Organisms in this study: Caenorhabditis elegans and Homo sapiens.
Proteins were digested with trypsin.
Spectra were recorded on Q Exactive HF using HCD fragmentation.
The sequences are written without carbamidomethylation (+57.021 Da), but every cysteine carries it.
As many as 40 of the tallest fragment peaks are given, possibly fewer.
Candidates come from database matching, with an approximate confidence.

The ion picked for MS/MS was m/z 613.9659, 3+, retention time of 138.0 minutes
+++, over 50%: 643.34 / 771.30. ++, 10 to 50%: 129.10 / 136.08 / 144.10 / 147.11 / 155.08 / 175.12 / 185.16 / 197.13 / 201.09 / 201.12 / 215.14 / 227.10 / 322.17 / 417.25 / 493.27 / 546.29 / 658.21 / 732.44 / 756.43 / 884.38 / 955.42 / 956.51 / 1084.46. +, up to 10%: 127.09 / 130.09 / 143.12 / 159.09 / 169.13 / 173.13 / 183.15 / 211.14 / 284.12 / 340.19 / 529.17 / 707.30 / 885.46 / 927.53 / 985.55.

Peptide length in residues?
15 residues.

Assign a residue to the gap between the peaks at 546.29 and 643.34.
The gap equals 97.05 and corresponds to proline (P), which has a residue mass of 97.05.

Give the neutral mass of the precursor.
Multiplying (m/z − 1.00728) by 3 gives a neutral mass of 1838.876 Da.

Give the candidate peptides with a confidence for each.
(ac)-M(ox)DHSELIAELPEIER (0.99)

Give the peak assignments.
{"y1": 175.12, "y3": 417.25, "y4": 546.29, "y5": 643.34, "y5^2": 322.17, "y6": 756.43, "y8": 956.51, "b4": 529.17, "b5": 658.21, "b6": 771.30, "b7": 884.38, "b8": 955.42, "b9": 1084.46, "b6-CH4SO": 707.30, "LP-CO internal": 183.15, "AE internal": 201.09, "LP internal": 211.14, "PE internal": 227.10, "ELP internal": 340.19}

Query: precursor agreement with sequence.
Calculated m/z 613.9646 implies an error of +2.1 ppm.

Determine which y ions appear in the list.
y1, y3, y4, y5, y6 and y8.

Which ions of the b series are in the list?
b4, b5, b6, b7, b8 and b9.

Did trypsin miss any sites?
Zero missed sites.